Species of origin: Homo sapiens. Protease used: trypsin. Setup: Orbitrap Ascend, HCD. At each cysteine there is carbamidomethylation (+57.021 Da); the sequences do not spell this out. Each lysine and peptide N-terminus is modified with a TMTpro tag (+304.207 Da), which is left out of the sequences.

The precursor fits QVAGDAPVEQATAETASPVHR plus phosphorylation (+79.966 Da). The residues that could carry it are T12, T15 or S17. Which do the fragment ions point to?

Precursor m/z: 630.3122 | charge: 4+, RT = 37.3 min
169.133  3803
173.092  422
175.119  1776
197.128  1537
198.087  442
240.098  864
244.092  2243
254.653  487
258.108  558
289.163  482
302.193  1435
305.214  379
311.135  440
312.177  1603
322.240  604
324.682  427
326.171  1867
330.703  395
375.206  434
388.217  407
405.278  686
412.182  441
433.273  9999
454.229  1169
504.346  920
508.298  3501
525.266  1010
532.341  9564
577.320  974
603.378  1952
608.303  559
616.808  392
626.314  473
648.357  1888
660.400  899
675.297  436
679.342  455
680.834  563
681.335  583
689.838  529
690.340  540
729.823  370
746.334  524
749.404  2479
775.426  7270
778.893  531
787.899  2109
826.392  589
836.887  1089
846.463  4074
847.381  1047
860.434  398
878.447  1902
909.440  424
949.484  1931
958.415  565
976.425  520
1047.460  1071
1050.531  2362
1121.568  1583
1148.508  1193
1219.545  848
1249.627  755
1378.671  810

The observation of y5 at 675.297 and y6 at 746.334 is consistent with S17 and inconsistent with T15. Placement on S17 fits y6 at 746.334, y7 at 847.381 and y9 at 1047.460; placement on T12 does not. With the modification at S17, the peptide reads QVAGDAPVEQATAETAS(ph)PVHR.

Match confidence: 99%
Assignments: 169.13: int. PV-28, 173.09: int. AT, 175.12: y1, 197.13: int. PV, 240.10: int. EQ-18, 244.09: int. AGD, 254.65: y4^2, 258.11: int. EQ, 289.16: y5-98^2, 305.21: tag ion, 312.18: y2, 324.68: y6-98^2, 326.17: int. PVE, 375.21: y7-98^2, 405.28: a1, 433.27: b1, 454.23: int. PVEQ, 504.35: a2, 508.30: y4, 525.27: int. PVEQA, 532.34: b2, 577.32: y5-98, 603.38: b3, 626.31: int. PVEQAT, 648.36: y6-98, 660.40: b4, 675.30: y5, 689.84: y13-98^2, 690.34: y13-98^2 iso1, 729.82: y13-18^2, 746.33: y6, 749.40: y7-98, 775.43: b5, 787.90: y15-98^2, 836.89: y15^2, 846.46: b6, 847.38: y7, 878.45: y8-98, 909.44: y18-98^2, 949.48: y9-98, 976.43: y8, 1047.46: y9, 1050.53: y10-98, 1121.57: y11-98, 1148.51: y10, 1219.55: y11, 1249.63: y12-98, 1378.67: y13-98